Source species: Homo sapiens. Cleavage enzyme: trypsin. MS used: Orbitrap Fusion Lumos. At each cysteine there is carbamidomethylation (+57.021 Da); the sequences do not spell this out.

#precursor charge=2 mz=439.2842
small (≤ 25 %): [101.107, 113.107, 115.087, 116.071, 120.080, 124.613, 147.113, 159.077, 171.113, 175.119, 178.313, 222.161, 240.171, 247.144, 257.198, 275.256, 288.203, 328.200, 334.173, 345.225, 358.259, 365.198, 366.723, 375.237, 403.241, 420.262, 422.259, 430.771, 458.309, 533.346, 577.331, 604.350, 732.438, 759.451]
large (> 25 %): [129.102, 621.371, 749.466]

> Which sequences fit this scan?
KKYIGIR
Confidence: near certain, 99%

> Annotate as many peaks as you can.
y5 621.371, y6 749.466, y4 458.309, precursor-NH3 2+ 430.771, y3 345.225, y1 175.119, y6 2+ 375.237, b2 257.198, b2-NH3 240.171, a1 101.107, y6-NH3 2+ 366.723, b3 420.262, y3-NH3 328.200, y5-NH3 604.350, y6-NH3 732.438, b4 533.346, internal IG 171.113, y2 288.203

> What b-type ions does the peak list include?
b2, b3 and b4.

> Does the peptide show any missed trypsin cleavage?
2, namely after K1 and K2.

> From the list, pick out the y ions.
y1, y2, y3, y4, y5 and y6.

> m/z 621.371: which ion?
The identity of the m/z 621.371 peak is y5: the last 5 residues (YIGIR), charge 1+.